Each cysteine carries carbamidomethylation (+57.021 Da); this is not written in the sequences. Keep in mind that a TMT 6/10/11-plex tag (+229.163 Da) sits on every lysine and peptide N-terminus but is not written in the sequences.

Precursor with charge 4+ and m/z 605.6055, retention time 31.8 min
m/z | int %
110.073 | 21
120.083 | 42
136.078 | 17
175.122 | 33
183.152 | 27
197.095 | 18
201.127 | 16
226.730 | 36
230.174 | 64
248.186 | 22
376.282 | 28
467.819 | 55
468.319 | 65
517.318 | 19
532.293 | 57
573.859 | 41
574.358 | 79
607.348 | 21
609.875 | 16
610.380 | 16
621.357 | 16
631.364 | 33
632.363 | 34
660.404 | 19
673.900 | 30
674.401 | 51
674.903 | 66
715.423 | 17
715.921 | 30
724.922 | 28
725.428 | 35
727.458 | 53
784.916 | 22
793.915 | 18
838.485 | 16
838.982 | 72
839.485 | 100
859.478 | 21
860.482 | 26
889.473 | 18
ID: YALKPDAETLDIVNTAAR
P(correct): 90%
Modified residues: only the fixed ones | Chemical formula: C102[13C]8H181N25[15N]2O33 | Calculated monoisotopic mass: 2418.3524 Da | Bonds covered: 8 of 17 | Protein: (thale cress) hypothetical protein (At3g17020, A0A384KJY5) | Location: 78-95 | Protein's organism: Arabidopsis thaliana
Fragment ions: 136.078 (imm(Y)); 175.122 (y1); 230.174 (cleaved tag); 467.819 (b4 2+); 468.319 (b4 2+ iso1); 532.293 (y5); 573.859 (b6 2+); 631.364 (y6); 673.900 (b8 2+); 715.423 (b9-H2O 2+); 838.485 (b11 2+); 859.478 (y8)

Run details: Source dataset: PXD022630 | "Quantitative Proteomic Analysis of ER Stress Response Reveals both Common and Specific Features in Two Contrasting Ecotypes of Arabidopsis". The sample is from Arabidopsis thaliana. Experimental condition: material: whole seedlings. The sample was digested using trypsin. Instrument used: Q Exactive. Fragmentation used: HCD.